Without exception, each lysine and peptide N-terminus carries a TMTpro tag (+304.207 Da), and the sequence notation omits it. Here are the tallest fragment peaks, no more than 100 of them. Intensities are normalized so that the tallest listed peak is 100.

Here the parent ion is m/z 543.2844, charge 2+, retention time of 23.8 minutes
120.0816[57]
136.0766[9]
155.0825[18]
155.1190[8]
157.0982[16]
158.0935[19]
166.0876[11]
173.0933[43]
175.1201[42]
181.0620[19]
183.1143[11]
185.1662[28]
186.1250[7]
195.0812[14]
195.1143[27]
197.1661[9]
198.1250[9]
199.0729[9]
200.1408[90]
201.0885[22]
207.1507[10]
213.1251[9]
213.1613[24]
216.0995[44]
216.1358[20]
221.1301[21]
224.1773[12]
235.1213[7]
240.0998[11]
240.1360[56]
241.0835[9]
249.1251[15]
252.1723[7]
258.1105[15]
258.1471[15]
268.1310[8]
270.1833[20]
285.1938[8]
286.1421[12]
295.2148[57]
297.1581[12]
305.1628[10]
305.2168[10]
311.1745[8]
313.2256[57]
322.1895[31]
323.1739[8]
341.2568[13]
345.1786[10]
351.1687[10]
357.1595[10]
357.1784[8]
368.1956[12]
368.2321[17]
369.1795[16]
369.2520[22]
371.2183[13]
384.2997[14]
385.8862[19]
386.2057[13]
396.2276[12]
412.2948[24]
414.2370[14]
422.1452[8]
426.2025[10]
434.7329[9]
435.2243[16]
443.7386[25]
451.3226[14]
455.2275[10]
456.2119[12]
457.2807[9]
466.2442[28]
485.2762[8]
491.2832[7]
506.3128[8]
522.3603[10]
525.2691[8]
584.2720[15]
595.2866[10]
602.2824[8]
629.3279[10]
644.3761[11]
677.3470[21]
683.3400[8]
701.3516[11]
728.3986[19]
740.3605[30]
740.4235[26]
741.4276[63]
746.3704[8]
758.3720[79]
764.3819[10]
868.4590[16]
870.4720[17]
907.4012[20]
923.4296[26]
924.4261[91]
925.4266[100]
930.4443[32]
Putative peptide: GEEGSFR (90%)
PTMs: only the fixed ones
Molecular formula: C40[13C]7H73N11[15N]2O16
Precursor error: +6.3 ppm
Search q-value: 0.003
Source protein: Unconventional myosin-XVIIIa (Myo18a, Q9JMH9)
Location: 108-114
Species: Mus musculus
Peak assignments: 120.0816 is imm(F), 175.1201 is y1, 322.1895 is y2, 466.2442 is y4, 677.3470 is b4, 158.0935 is y1-17, 595.2866 is y5, 305.2168 is cleaved tag, 764.3819 is b5, 305.1628 is y2-17, 746.3704 is b5-18, 491.2832 is b2

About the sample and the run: Sample: Mus musculus. The protease used was trypsin. Fragment spectra were generated by HCD and measured on Orbitrap Exploris 480.